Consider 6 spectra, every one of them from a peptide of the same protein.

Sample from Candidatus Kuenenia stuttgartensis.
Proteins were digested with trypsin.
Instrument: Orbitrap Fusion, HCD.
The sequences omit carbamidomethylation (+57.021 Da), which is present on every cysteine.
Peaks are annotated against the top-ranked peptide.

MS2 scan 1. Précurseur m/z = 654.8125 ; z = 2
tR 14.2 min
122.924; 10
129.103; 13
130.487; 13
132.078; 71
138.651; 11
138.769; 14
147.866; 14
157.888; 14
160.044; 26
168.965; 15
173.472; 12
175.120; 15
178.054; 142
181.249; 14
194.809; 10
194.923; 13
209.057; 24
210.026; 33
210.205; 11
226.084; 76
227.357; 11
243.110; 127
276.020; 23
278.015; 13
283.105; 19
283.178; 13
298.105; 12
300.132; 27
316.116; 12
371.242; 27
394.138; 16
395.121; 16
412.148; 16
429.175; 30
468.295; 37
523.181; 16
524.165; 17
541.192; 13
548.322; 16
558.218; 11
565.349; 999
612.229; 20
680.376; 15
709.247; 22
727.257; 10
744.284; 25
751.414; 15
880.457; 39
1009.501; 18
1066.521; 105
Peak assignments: [(175.120, "y(1) +R"), (371.242, "y(3) +PV"), (468.295, "y(4) +P"), (565.349, "y(5) +P"), (680.376, "y(6) +D"), (751.414, "y(7) +A"), (880.457, "y(8) +E"), (1009.501, "y(9) +E"), (1066.521, "y(10) +G"), (243.110, "b(2) +NQ"), (300.132, "b(3) +G"), (429.175, "b(4) +E"), (558.218, "b(5) +E"), (744.284, "b(7) +AD"), (548.322, "y(5)-NH3"), (226.084, "b(2)-NH3"), (283.105, "b(3)-NH3"), (412.148, "b(4)-NH3"), (541.192, "b(5)-NH3"), (612.229, "b(6)-NH3"), (727.257, "b(7)-NH3"), (298.105, "GEE-H2O internal"), (316.116, "GEE internal")]
Candidates, best first:
- NQGEEADPPPVR | 0.99

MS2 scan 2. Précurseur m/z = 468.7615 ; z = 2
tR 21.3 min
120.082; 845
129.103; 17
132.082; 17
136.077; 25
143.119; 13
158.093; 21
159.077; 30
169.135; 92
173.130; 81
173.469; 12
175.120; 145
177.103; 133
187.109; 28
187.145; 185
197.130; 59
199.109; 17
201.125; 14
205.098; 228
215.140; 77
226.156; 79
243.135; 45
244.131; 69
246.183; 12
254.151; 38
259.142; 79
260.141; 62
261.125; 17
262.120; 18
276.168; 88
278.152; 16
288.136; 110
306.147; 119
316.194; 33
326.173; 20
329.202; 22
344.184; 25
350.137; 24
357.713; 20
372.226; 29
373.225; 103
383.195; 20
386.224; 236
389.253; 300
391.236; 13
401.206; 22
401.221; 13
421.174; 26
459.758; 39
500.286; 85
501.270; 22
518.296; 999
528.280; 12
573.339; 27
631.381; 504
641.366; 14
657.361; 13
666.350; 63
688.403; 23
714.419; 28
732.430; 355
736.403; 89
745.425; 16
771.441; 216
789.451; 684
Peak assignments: [(175.120, "y(1) +R"), (276.168, "y(2) +T"), (389.253, "y(3) +I"), (518.296, "y(4) +E"), (631.381, "y(5) +I"), (316.194, "y(5) 2+"), (732.430, "y(6) +T"), (789.451, "y(7) +G"), (205.098, "b(2) +FG"), (306.147, "b(3) +T"), (158.093, "y(1)-NH3"), (259.142, "y(2)-NH3"), (372.226, "y(3)-NH3"), (500.286, "y(4)-H2O"), (501.270, "y(4)-NH3"), (714.419, "y(6)-H2O"), (357.713, "y(6)-H2O 2+"), (771.441, "y(7)-H2O"), (386.224, "y(7)-H2O 2+"), (288.136, "b(3)-H2O"), (401.221, "b(4)-H2O"), (177.103, "a(2)"), (278.152, "a(3)"), (459.758, "prec-H2O 2+"), (159.077, "GT internal"), (187.145, "TI-CO internal"), (197.130, "TI-H2O internal"), (215.140, "TI internal"), (243.135, "IE internal"), (326.173, "TIE-H2O internal"), (344.184, "TIE internal"), (401.206, "GTIE internal"), (120.082, "Imm-F")]
Candidates, best first:
- FGTIEITR | 0.99

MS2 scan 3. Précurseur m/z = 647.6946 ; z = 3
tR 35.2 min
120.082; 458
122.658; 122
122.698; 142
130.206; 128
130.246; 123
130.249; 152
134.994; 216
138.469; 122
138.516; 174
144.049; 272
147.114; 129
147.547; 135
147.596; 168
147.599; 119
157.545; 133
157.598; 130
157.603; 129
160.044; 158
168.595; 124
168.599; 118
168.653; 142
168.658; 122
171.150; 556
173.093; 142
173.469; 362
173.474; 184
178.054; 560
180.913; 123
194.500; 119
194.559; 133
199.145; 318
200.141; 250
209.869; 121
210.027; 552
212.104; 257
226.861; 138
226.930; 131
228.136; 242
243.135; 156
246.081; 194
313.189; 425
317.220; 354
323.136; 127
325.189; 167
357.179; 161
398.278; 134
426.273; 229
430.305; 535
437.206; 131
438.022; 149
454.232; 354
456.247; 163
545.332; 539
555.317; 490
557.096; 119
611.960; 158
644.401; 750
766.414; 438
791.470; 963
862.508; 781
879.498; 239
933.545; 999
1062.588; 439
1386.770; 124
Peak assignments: [(147.114, "y(1) +K"), (317.220, "y(3) +GL"), (430.305, "y(4) +I"), (545.332, "y(5) +D"), (644.401, "y(6) +V"), (791.470, "y(7) +F"), (862.508, "y(8) +A"), (933.545, "y(9) +A"), (1062.588, "y(10) +E"), (1386.770, "y(13) +PNL"), (199.145, "b(2) +VV"), (313.189, "b(3) +N"), (426.273, "b(4) +I"), (555.317, "b(5) +E"), (766.414, "b(7) +PN"), (879.498, "b(8) +L"), (171.150, "a(2)"), (398.278, "a(4)"), (200.141, "NI-CO internal"), (212.104, "PN internal"), (228.136, "NI internal"), (243.135, "IE internal"), (325.189, "PNL internal"), (357.179, "NIE internal"), (454.232, "NIEP internal"), (456.247, "VNIE internal"), (120.082, "Imm-F")]
Candidates, best first:
- VVNIEPNLEAAFVDIGLK | 0.99

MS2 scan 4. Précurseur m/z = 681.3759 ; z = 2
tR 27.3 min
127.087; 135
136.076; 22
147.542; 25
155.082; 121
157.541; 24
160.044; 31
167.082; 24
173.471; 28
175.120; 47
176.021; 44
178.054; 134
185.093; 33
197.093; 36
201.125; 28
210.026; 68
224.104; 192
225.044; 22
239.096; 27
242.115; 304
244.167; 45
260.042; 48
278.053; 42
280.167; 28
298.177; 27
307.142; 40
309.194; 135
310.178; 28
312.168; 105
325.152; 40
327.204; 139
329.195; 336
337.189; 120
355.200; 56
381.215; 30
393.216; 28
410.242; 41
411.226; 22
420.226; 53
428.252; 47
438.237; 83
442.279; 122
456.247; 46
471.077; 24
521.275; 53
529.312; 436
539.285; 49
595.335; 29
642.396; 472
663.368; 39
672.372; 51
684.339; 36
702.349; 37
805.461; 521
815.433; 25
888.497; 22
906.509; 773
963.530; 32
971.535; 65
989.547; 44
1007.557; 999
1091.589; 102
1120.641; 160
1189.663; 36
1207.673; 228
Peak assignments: [(175.120, "y(1) +R"), (329.195, "y(3) +PG"), (442.279, "y(4) +L"), (529.312, "y(5) +S"), (642.396, "y(6) +I"), (805.461, "y(7) +Y"), (906.509, "y(8) +T"), (1007.557, "y(9) +T"), (1120.641, "y(10) +L"), (1207.673, "y(11) +S"), (155.082, "b(2) +GP"), (242.115, "b(3) +S"), (355.200, "b(4) +L"), (456.247, "b(5) +T"), (312.168, "y(3)-NH3"), (888.497, "y(8)-H2O"), (989.547, "y(9)-H2O"), (1189.663, "y(11)-H2O"), (595.335, "y(11)-H2O 2+"), (224.104, "b(3)-H2O"), (337.189, "b(4)-H2O"), (438.237, "b(5)-H2O"), (539.285, "b(6)-H2O"), (702.349, "b(7)-H2O"), (815.433, "b(8)-H2O"), (127.087, "a(2)"), (327.204, "a(4)"), (428.252, "a(5)"), (672.372, "prec-H2O 2+"), (167.082, "PS-H2O internal"), (185.093, "PS internal"), (201.125, "SL internal"), (280.167, "PSL-H2O internal"), (298.177, "PSL internal"), (136.076, "Imm-Y")]
Candidates, best first:
- GPSLTTYISLPGR | 0.99

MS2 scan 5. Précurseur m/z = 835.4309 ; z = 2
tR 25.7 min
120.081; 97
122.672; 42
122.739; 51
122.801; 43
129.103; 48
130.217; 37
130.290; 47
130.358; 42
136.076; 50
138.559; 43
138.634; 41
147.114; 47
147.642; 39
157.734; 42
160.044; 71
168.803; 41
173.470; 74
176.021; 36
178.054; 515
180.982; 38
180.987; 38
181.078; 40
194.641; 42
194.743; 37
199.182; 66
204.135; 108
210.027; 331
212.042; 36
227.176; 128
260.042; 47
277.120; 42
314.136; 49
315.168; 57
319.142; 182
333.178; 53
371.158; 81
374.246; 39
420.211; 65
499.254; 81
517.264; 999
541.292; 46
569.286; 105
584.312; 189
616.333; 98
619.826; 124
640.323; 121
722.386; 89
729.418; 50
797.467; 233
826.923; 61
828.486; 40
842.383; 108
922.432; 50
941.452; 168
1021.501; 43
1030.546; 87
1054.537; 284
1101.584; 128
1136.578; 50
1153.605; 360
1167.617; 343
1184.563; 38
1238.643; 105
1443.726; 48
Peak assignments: [(147.114, "y(1) +K"), (204.135, "y(2) +G"), (333.178, "y(3) +E"), (420.211, "y(4) +S"), (517.264, "y(5) +P"), (616.333, "y(6) +V"), (729.418, "y(7) +L"), (828.486, "y(8) +V"), (1030.546, "y(10) +SD"), (1101.584, "y(11) +A"), (1238.643, "y(12) +H"), (619.826, "y(12) 2+"), (319.142, "b(3) +NGF"), (569.286, "b(5) +LH"), (640.323, "b(6) +A"), (842.383, "b(8) +SD"), (941.452, "b(9) +V"), (1054.537, "b(10) +L"), (1153.605, "b(11) +V"), (129.103, "y(1)-H2O"), (315.168, "y(3)-H2O"), (499.254, "y(5)-H2O"), (1136.578, "b(11)-NH3"), (541.292, "a(5)"), (826.923, "prec-NH3 2+"), (314.136, "PSE internal"), (371.158, "PSEG internal"), (120.081, "Imm-F")]
Candidates, best first:
- NGFLHASDVLVPSEGK | 0.99
Likely co-fragmented peptide: IIFEPGTDPNQAVIR/2 at m/z 835.45, with b(2) 227.176, b(3) 374.246, y(7) 797.467, y(11) 1167.617, y(13) 1443.726

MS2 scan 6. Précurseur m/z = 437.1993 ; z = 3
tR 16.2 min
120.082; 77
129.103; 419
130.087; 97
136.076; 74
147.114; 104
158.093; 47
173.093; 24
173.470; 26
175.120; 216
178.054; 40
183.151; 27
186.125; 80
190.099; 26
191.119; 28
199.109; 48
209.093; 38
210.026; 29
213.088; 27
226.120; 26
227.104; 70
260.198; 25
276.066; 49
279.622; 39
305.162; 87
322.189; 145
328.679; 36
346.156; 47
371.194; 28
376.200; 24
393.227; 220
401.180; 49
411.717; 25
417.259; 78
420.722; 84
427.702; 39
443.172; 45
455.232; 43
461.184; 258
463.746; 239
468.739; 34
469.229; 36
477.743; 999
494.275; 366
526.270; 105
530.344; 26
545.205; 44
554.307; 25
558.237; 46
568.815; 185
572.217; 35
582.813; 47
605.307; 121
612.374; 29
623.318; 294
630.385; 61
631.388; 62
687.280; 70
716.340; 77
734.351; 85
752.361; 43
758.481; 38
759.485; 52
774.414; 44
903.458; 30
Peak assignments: [(175.120, "y(1) +R"), (322.189, "y(2) +F"), (393.227, "y(3) +A"), (494.275, "y(4) +T"), (623.318, "y(5) +E"), (752.361, "y(6) +E"), (186.125, "b(2) +GK"), (346.156, "b(3) +C"), (461.184, "b(4) +D"), (558.237, "b(5) +P"), (279.622, "b(5) 2+"), (687.280, "b(6) +E"), (158.093, "y(1)-NH3"), (305.162, "y(2)-NH3"), (376.200, "y(3)-NH3"), (605.307, "y(5)-H2O"), (734.351, "y(6)-H2O"), (443.172, "b(4)-H2O"), (120.082, "Imm-F")]
Candidates, best first:
- GKCDPEETAFR | 0.99
Likely co-fragmented peptide: NKYEDEINKR/3 at m/z 436.89, with y(3) 417.259, y(4) 530.344, y(6) 774.414, y(7) 903.458

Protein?
Ribonuclease G (rne, Q1PY04, Kuenenia stuttgartiensis).

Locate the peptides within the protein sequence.
VVNIEPNLEAAFVDIGLK (53-70), NGFLHASDVLVPSEGK (72-87), NQGEEADPPPVR (88-99), GPSLTTYISLPGR (126-138), GKCDPEETAFR (323-333), FGTIEITR (394-401).

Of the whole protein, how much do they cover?
15% of the protein: 78 of 509 residues.